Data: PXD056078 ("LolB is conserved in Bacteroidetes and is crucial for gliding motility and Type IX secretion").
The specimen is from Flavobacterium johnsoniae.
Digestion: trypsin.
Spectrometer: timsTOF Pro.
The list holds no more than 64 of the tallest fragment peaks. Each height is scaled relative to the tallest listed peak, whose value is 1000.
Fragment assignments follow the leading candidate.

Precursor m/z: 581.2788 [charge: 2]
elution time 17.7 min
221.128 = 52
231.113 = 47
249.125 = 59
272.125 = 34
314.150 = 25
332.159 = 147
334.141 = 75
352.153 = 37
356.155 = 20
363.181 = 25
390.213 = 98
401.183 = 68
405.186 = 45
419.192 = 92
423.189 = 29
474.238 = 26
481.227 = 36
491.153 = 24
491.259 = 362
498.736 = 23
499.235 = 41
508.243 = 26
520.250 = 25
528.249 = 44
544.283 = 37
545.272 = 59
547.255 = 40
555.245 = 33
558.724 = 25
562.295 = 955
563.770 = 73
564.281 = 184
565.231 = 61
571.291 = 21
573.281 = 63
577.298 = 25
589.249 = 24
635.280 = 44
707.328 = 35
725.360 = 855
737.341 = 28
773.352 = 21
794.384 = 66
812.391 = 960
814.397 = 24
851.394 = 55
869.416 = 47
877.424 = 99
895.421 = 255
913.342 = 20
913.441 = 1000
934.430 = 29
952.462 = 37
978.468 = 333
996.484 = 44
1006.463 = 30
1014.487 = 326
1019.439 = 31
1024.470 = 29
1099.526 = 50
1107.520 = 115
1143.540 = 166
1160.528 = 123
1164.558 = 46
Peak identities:
| m/z | ion |
|---|---|
| 390.213 | y3 |
| 491.259 | y4 |
| 562.295 | y5 |
| 725.360 | y6 |
| 363.181 | y6^2 |
| 812.391 | y7 |
| 913.441 | y8 |
| 1014.487 | y9 |
| 249.125 | b2 |
| 474.238 | y4-17 |
| 544.283 | y5-18 |
| 545.272 | y5-17 |
| 794.384 | y7-18 |
| 895.421 | y8-18 |
| 996.484 | y9-18 |
| 499.235 | y9-17^2 |
| 231.113 | b2-18 |
| 332.159 | b3-18 |
| 419.192 | b4-18 |
| 221.128 | a2 |
| 334.141 | internal-TSY-18 |
| 352.153 | internal-TSY |
| 423.189 | internal-TSYA |
Proposed peptide: FTTSYATTNR (near certain, 99%)
Modifications: none; Elemental formula: C50H76N14O18; Mass error: -2.7 ppm; Backbone bonds with an ion: 7 of 9